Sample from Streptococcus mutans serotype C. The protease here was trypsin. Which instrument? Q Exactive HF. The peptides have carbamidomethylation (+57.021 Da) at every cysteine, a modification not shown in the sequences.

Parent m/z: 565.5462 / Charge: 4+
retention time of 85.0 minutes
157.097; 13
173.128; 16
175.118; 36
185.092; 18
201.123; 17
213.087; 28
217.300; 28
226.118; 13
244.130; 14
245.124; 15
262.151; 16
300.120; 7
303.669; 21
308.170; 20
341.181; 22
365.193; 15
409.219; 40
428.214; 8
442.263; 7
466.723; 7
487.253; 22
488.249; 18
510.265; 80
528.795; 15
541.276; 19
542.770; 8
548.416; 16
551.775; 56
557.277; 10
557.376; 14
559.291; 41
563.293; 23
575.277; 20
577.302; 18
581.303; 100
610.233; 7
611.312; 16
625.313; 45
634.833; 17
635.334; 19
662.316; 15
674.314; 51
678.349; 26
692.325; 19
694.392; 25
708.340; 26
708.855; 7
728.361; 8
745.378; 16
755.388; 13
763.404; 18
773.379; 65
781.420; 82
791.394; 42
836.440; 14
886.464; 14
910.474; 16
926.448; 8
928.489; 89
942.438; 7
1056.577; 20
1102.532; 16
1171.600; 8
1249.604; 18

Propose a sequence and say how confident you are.
#1 EGYKVDVLSPDKFSIATFSR (confidence 99%)

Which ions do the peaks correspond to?
175.118  y1
262.151  y2
409.219  y3
510.265  y4
581.303  y5
694.392  y6
781.420  y7
928.489  y8
1056.577  y9
528.795  y9++
1171.600  y10
634.833  y11++
678.349  y12++
577.302  b5
692.325  b6
791.394  b7
245.124  y2-NH3
563.293  y5-H2O
763.404  y7-H2O
910.474  y8-H2O
559.291  b5-H2O
674.314  b6-H2O
773.379  b7-H2O
886.464  b8-H2O
487.253  b9-H2O++
157.097  internal SP-CO
173.128  internal LS-CO
185.092  internal SP
201.123  internal LS
213.087  internal PD
244.130  internal DK
300.120  internal SPD
341.181  internal PDK
428.214  internal SPDK
442.263  internal KVDV
488.249  internal PDKF
635.334  y11++ isotope

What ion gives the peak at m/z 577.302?
The peak at m/z 577.302 comes from b5, that is, the first 5 residues (EGYKV), charge 1+.

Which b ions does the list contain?
b5, b6 and b7.

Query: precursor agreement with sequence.
From the calculated m/z, 565.5469, an error of -1.2 ppm follows.